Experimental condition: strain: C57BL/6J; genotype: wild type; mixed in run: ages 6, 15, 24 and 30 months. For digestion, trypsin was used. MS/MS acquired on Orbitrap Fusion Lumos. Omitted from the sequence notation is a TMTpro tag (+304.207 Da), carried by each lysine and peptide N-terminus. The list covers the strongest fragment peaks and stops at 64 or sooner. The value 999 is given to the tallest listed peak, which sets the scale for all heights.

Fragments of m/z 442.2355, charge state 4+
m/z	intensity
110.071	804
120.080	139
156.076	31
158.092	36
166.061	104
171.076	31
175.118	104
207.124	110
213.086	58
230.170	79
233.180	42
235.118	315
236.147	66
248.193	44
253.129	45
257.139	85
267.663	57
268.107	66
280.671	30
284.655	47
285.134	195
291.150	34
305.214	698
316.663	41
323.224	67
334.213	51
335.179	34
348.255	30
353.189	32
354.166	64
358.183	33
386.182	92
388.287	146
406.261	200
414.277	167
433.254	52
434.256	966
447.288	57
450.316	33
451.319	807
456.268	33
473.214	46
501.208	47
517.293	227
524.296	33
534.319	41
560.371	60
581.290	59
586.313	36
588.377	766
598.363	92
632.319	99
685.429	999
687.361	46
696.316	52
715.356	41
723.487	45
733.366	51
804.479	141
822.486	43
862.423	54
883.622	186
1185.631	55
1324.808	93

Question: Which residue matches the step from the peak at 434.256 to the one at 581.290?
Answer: The difference is 147.034, which corresponds to methionine (M) with oxidation, residue mass 147.035.

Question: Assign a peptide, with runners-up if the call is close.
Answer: EM[Oxidation]DTFHPHK
Chance of being right: 99%

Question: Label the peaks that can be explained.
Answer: 110.071 imm H | 120.080 imm F | 207.124 int. HP-28 | 235.118 int. HP | 257.139 int. FH-28 | 285.134 int. FH | 305.214 tag ion | 386.182 int. TFH | 406.261 a_1 | 434.256 b_1 | 451.319 y_1 | 501.208 int. DTFH | 517.293 b_2-64 | 581.290 b_2 | 588.377 y_2 | 632.319 b_3-64 | 685.429 y_3 | 696.316 b_3 | 733.366 b_4-64 | 804.479 y_4-18 | 822.486 y_4 | 1185.631 y_7

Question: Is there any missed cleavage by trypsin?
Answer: None were missed.

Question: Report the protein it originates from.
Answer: Nidogen-1 (Nid1, P10493), residues 1181 to 1189.

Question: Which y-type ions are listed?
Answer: y1, y2, y3, y4 and y7.

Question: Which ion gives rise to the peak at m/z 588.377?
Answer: The signal at m/z 588.377 corresponds to y_2, namely the last 2 residues (HK), charge 1+.